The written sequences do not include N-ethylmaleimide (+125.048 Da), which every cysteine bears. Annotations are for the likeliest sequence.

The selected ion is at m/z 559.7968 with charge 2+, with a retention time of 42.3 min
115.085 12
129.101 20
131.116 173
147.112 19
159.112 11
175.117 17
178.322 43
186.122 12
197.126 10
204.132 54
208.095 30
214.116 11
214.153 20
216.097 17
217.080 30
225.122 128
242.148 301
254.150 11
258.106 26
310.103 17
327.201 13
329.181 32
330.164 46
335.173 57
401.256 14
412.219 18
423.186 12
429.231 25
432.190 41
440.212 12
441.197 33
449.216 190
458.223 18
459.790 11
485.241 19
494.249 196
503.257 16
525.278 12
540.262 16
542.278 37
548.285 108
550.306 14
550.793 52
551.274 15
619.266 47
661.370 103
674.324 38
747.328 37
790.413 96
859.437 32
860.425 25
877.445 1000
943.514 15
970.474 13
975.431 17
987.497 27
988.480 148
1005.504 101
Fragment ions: y1 +K (147.112) | y2 +G (204.132) | y3 +M (335.173) | y4 +N (449.216) | y5 +V (548.285) | y6 +L (661.370) | y7 +E (790.413) | y8 +S (877.445) | y9 +Q (1005.504) | y9^2 (503.257) | b2 +IQ (242.148) | b3 +S (329.181) | b4 +E (458.223) | y1-H2O (129.101) | y2-H2O (186.122) | y4-NH3 (432.190) | y8-H2O (859.437) | y8-NH3 (860.425) | y9-H2O (987.497) | y9-NH3 (988.480) | y9-H2O^2 (494.249) | b2-NH3 (225.122) | b4-H2O (440.212) | b4-NH3 (441.197) | a2 (214.153) | precursor-H2O^2 (550.793) | int. VN (214.116) | int. QS (216.097) | int. SE (217.080) | int. LVN (327.201) | int. SEL (330.164) | int. SELV (429.231)
Best candidate: IQSELVNMGK
Assignment confidence: 99%
Modifications: none; Monoisotopic mass: 1117.5801 Da; Share of listed intensity explained: 81%; Backbone bonds with an ion: 9 of 9; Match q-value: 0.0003

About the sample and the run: Species in the dataset: Yarrowia lipolytica and Rhodotorula toruloides. Digestion was done with trypsin. The data were collected using HCD fragmentation.